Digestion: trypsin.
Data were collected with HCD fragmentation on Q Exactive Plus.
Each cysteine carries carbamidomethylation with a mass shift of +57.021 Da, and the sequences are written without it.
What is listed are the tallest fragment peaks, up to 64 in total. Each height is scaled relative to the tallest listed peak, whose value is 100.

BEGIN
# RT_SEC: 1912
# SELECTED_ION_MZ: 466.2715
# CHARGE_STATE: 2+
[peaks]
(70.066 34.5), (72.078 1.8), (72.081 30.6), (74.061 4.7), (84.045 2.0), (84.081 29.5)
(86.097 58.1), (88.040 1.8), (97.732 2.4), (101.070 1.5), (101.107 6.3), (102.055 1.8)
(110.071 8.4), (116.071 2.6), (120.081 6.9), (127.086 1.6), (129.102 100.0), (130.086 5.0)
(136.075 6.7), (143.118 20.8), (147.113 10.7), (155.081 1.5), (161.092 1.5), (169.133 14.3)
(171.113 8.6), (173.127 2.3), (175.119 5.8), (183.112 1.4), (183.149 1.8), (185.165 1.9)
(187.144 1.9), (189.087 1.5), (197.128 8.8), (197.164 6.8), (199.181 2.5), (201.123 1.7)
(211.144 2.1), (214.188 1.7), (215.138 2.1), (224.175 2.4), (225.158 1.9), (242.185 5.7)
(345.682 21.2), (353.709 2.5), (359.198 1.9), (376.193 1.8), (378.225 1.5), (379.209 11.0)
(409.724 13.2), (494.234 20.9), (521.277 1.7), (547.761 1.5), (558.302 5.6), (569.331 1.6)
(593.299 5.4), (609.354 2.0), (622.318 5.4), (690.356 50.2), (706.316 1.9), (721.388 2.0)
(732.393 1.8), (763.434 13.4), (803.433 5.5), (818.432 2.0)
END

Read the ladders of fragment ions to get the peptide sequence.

The neutral mass calculated from the precursor m/z 466.2715 and charge 2+ is 930.528 Da.

y series, C-terminal residue first, counted from water plus a proton (19.018):
y1 175.119: +156.101 = R
y3 379.209: +204.090 = maybe F + G; order not shown
y4 494.234: +115.025 = a mass that would fit D
y5 593.299: +99.065 = V
y6 690.356: +97.057 = P
y7 803.433: +113.077 = L/I
From the last y ion to the intact peptide (MH+): 128.10 = K

Combined: KLPV[gap 115.025][gap 204.090]R. These steps give only the mass of each gap. Each L may be isoleucine.

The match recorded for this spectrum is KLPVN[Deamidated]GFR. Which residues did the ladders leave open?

115.025 = N[Deamidated] (calculated 115.027)
204.090 = GF (calculated 204.090)
The whole peptide comes to 930.529 Da, against 930.528 measured.

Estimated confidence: very strong, 99%
Annotated peaks:
  175.119 y1
  379.209 y3
  494.234 y4
  593.299 y5
  690.356 y6
  345.682 y6(2+)
  803.433 y7
  242.185 b2
  224.175 b2-H2O
  225.158 b2-NH3
  211.144 b4-NH3(2+)
  101.107 a1
  214.188 a2
  169.133 internal PV-CO
  197.128 internal PV
  70.066 immonium P
  72.081 immonium V
  84.081 immonium K-NH3
  86.097 immonium L/I
  120.081 immonium F